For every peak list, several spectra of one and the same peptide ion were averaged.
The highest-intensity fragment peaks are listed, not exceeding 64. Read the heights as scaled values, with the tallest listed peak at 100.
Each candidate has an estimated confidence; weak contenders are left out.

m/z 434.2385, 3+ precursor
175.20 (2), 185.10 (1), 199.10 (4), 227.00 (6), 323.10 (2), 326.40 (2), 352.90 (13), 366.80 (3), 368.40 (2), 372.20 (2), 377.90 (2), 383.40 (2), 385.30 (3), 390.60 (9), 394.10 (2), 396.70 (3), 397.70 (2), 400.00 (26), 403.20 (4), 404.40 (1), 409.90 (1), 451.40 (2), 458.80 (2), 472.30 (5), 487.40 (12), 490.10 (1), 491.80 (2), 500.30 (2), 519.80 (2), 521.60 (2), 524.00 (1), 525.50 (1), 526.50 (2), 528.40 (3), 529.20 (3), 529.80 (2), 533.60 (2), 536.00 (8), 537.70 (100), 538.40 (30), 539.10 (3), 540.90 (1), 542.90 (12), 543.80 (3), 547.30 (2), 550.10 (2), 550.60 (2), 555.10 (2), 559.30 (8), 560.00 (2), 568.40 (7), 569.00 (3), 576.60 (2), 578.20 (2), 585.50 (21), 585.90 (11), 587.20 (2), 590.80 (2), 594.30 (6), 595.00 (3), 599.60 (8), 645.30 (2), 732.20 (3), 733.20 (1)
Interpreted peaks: 645.30 -> y5; 732.20 -> y6 +S; 366.80 -> y6++; 458.80 -> y8++ +AL; 487.40 -> y9++ +G; 537.70 -> y10++ +T; 594.30 -> y11++ +L; 227.00 -> b2 +IL; 385.30 -> b4 +TG; 352.90 -> y10-H2O+++; 390.60 -> y11-H2O+++; 199.10 -> a2; 585.50 -> y11-H2O++ or y11-NH3++; 733.20 -> y6 13C
Best candidate: ILTGALSGHFER 0.99
Intensity explained: 49% | Order taken from the database: A5-L6, G8-R12

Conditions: The biological material was derived from Schizosaccharomyces pombe. The fragmentation method was CID. Fragment tolerance: 0.5 m/z.